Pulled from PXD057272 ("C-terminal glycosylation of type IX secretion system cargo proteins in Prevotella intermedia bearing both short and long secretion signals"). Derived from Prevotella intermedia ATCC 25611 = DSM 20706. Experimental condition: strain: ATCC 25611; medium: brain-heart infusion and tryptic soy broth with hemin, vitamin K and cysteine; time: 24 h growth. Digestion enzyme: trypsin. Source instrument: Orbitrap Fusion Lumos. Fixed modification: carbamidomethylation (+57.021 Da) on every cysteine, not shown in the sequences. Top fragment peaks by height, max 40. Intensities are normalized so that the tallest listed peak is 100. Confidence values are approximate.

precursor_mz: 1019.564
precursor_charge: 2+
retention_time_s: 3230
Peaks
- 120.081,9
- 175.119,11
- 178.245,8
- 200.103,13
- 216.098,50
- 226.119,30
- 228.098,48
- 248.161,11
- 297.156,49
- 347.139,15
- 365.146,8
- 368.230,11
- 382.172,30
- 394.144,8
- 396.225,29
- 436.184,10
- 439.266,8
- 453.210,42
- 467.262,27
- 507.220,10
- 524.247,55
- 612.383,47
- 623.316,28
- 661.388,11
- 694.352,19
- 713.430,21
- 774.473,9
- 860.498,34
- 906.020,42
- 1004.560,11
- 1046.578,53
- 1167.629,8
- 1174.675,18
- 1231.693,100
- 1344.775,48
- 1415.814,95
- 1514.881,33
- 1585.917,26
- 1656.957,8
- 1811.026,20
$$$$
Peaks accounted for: 120.081: imm. F; 175.119: y1; 200.103: a2; 226.119: internal PGA; 228.098: b2; 297.156: a3; 365.146: b4-NH3; 382.172: b4; 396.225: internal PGAAV; 436.184: b5-NH3; 453.210: b5; 467.262: internal PGAAVA; 507.220: b6-NH3; 524.247: b6; 612.383: y6; 623.316: b7; 694.352: b8; 713.430: y7; 860.498: y8; 906.020: y18^2+; 1046.578: y9; 1174.675: y10; 1231.693: y11; 1344.775: y12; 1415.814: y13; 1514.881: y14; 1585.917: y15; 1656.957: y16; 1811.026: y18
Sequence: (+26)-SNPGAAVAIGKWFTPGLGLR
P(correct): 85%
Modified residues: an acetaldehyde adduct on the N-terminus
Bond coverage: 13 of 19
Measured neutral mass: 2037.113 Da
Stretches of unproven order: S1-N2, P3-G4, P15-L19